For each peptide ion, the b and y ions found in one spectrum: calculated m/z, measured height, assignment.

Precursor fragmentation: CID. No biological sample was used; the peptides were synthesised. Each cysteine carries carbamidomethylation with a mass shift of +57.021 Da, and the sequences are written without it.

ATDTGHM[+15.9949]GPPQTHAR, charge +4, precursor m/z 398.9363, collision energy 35
mz 128.410; I 1; ion y3^3 | mz 173.092; I 5; ion b2 | mz 175.119; I 1; ion y1 | mz 192.111; I 1; ion y3^2 | mz 204.779; I 1; ion y5^3 | mz 237.130; I 1; ion y6^3
mz 242.635; I 1; ion y4^2 | mz 246.156; I 1; ion y2 | mz 269.480; I 1; ion y7^3 | mz 288.119; I 1; ion b3 | mz 292.127; I 1; ion b6^2 | mz 306.664; I 1; ion y5^2
mz 337.499; I 1; ion y9^3 | mz 355.191; I 1; ion y6^2 | mz 365.645; I 1; ion b7^2 | mz 383.186; I 2; ion y10^3 | mz 383.215; I 2; ion y3 | mz 389.167; I 1; ion b4
mz 402.193; I 1; ion y11^3 | mz 403.717; I 1; ion y7^2 | mz 432.228; I 1; ion y8^2 | mz 435.875; I 11; ion y12^3 | mz 446.188; I 1; ion b5 | mz 449.863; I 1; ion b13^3
mz 474.218; I 100; ion y13^3 | mz 484.263; I 1; ion y4 | mz 505.745; I 5; ion y9^2 | mz 507.900; I 14; ion y14^3 | mz 555.238; I 1; ion b11^2 | mz 574.275; I 1; ion y10^2
mz 583.247; I 1; ion b6 | mz 602.786; I 1; ion y11^2 | mz 605.761; I 1; ion b12^2 | mz 612.321; I 1; ion y5 | mz 653.309; I 1; ion y12^2 | mz 674.291; I 1; ion b13^2
mz 709.374; I 1; ion y6 | mz 761.347; I 1; ion y14^2 | mz 863.448; I 1; ion y8

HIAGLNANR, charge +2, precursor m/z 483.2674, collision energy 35
mz 175.119; I 1; ion y1 | mz 190.108; I 1; ion b4^2 | mz 246.650; I 1; ion b5^2 | mz 251.150; I 37; ion b2 | mz 289.162; I 1; ion y2 | mz 294.167; I 1; ion y5^2
mz 322.187; I 3; ion b3 | mz 339.190; I 1; ion b7^2 | mz 358.196; I 1; ion y7^2 | mz 360.199; I 1; ion y3 | mz 379.209; I 1; ion b4 | mz 396.212; I 1; ion b8^2
mz 414.738; I 1; ion y8^2 | mz 474.242; I 24; ion y4 | mz 492.293; I 1; ion b5 | mz 587.326; I 2; ion y5 | mz 606.336; I 1; ion b6 | mz 644.347; I 13; ion y6
mz 677.373; I 2; ion b7 | mz 715.385; I 100; ion y7 | mz 791.416; I 1; ion b8 | mz 828.469; I 11; ion y8

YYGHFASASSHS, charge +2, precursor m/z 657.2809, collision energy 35
mz 243.109; I 7; ion y2 | mz 288.125; I 2; ion y6^2 | mz 327.134; I 7; ion b2 | mz 330.141; I 5; ion y3 | mz 370.164; I 1; ion b6^2 | mz 384.155; I 3; ion b3
mz 397.177; I 1; ion y8^2 | mz 413.680; I 4; ion b7^2 | mz 417.173; I 9; ion y4 | mz 449.198; I 1; ion b8^2 | mz 465.707; I 22; ion y9^2 | mz 488.210; I 10; ion y5
mz 494.218; I 61; ion y10^2 | mz 521.214; I 33; ion b4 | mz 536.230; I 4; ion b10^2 | mz 575.242; I 50; ion y6 | mz 604.760; I 100; ion b11^2 | mz 646.279; I 33; ion y7
mz 668.283; I 26; ion b5 | mz 739.320; I 28; ion b6 | mz 793.348; I 75; ion y8 | mz 826.352; I 9; ion b7 | mz 897.389; I 15; ion b8 | mz 930.406; I 12; ion y9
mz 984.421; I 9; ion b9 | mz 987.428; I 37; ion y10 | mz 1071.453; I 18; ion b10 | mz 1150.491; I 1; ion y11 | mz 1208.512; I 1; ion b11

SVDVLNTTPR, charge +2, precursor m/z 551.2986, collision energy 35
mz 175.119; I 3; ion y1 | mz 187.108; I 22; ion b2 | mz 272.172; I 62; ion y2 | mz 302.135; I 35; ion b3 | mz 351.201; I 2; ion y6^2 | mz 373.219; I 78; ion y3
mz 400.735; I 1; ion y7^2 | mz 401.203; I 43; ion b4 | mz 458.248; I 23; ion y8^2 | mz 474.267; I 31; ion y4 | mz 507.783; I 2; ion y9^2 | mz 514.287; I 53; ion b5
mz 588.310; I 100; ion y5 | mz 628.330; I 15; ion b6 | mz 701.394; I 99; ion y6 | mz 729.378; I 25; ion b7 | mz 800.462; I 22; ion y7 | mz 830.425; I 30; ion b8
mz 915.489; I 96; ion y8 | mz 927.478; I 1; ion b9 | mz 1014.558; I 1; ion y9

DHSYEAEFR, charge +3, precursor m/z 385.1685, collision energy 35
mz 127.050; I 1; ion b2^2 | mz 161.597; I 1; ion y2^2 | mz 170.566; I 1; ion b3^2 | mz 175.119; I 25; ion y1 | mz 226.119; I 11; ion y3^2 | mz 253.093; I 6; ion b2
mz 261.637; I 56; ion y4^2 | mz 316.619; I 89; ion b5^2 | mz 322.187; I 71; ion y2 | mz 326.158; I 7; ion y5^2 | mz 340.125; I 25; ion b3 | mz 352.138; I 72; ion b6^2
mz 407.690; I 21; ion y6^2 | mz 416.659; I 63; ion b7^2 | mz 451.206; I 100; ion y7^2 | mz 451.230; I 100; ion y3 | mz 490.193; I 5; ion b8^2 | mz 503.188; I 38; ion b4
mz 519.736; I 3; ion y8^2 | mz 522.267; I 91; ion y4 | mz 632.231; I 54; ion b5 | mz 651.310; I 2; ion y5 | mz 703.268; I 15; ion b6 | mz 814.373; I 1; ion y6
mz 832.311; I 1; ion b7